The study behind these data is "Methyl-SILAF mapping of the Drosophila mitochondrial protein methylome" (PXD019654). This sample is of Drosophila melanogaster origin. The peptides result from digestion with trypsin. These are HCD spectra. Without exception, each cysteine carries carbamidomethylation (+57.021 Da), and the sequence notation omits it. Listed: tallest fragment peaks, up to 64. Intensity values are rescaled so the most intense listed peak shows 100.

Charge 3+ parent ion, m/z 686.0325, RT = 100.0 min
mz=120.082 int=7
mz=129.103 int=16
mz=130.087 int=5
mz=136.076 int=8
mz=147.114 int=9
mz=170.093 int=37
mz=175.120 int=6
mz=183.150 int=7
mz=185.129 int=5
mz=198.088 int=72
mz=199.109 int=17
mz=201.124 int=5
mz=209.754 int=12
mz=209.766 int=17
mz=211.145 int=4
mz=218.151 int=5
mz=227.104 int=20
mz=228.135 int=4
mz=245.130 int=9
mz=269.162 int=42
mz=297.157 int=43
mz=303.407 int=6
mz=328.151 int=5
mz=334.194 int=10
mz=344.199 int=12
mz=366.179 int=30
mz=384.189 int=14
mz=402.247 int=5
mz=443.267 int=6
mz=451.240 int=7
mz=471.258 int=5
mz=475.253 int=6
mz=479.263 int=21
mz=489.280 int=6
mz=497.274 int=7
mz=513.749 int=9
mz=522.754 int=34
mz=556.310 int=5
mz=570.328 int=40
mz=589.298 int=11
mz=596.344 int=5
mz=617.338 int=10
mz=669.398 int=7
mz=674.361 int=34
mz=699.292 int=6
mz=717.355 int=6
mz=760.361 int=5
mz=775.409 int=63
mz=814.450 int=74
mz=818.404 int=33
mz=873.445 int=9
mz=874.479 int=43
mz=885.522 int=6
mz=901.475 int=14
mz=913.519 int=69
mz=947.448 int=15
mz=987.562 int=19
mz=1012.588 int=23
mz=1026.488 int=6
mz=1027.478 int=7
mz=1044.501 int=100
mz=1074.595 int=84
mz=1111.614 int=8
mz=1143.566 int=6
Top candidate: KNIDVPFVVPETQNEQAK [confident, 99%]
Modified residues: none
Elemental formula: C91H146N24O30
Theoretical neutral mass: 2055.0637 Da
Cleavages seen: 13 of 17
From protein: Leucine-rich PPR motif-containing protein, mitochondrial (bsf, Q9VJ86)
Protein positions: 1006-1023
Protein's organism: Drosophila melanogaster
Order not fixed by the main ion series: K1-D4, E15-Q16
Assignments: 120.082 imm(F); 129.103 y1-H2O; 130.087 y1-NH3; 147.114 y1; 201.124 y2-NH3; 218.151 y2; 328.151 int PET; 334.194 b6^2; 344.199 int VPF; 443.267 a4; 471.258 b4; 475.253 y4; 513.749 y9-H2O^2; 522.754 y9^2; 570.328 b5; 589.298 y5; 717.355 y6; 814.450 b7; 818.404 y7; 885.522 a8; 913.519 b8; 947.448 y8; 1012.588 b9; 1026.488 y9-H2O; 1027.478 y9-NH3; 1044.501 y9; 1143.566 y10